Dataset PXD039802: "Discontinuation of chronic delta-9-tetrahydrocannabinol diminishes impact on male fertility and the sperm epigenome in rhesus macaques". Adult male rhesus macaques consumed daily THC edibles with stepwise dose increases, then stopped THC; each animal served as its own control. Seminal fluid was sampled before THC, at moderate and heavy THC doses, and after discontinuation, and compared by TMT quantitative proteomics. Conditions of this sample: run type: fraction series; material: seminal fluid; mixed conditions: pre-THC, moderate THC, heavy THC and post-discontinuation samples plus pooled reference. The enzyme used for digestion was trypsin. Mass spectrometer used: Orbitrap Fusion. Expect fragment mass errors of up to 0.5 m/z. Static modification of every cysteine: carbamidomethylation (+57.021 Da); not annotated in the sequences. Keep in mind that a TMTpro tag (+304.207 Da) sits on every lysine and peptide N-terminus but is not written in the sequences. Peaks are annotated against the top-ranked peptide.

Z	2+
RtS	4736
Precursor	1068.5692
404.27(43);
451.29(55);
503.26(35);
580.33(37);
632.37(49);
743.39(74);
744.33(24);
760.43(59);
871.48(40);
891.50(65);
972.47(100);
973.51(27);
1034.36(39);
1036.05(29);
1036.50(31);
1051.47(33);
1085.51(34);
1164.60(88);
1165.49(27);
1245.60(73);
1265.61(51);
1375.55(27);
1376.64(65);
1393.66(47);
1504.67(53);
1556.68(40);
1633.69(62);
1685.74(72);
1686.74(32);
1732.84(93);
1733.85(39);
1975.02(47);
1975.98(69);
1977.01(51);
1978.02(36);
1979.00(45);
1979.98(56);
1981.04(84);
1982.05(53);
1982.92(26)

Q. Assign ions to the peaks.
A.
y5	972.47
y11	1732.84
b7	1164.60
y3	743.39
y7	1245.60
b11	1685.74
y8	1376.64
b5	891.50
y10	1633.69
b4	760.43
y1	451.29
y9	1504.67
b8	1265.61
b3	632.37
b9	1393.66
b1	404.27
b10	1556.68
y4	871.48
y11 iso1	1733.85
y2	580.33
b2	503.26
y6	1085.51
b6	1051.47
b11 iso1	1686.74
b9-H2O	1375.55
y5 iso1	973.51
b7 iso1	1165.49
y3 iso1	744.33

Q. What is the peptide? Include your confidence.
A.
1. VVEQMCITQYEK | 0.99

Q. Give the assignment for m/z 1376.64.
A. The ion at m/z 1376.64 is y8, corresponding to the last 8 residues (MCITQYEK), charge 1+.

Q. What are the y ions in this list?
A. y1, y2, y3, y4, y5, y6, y7, y8, y9, y10 and y11.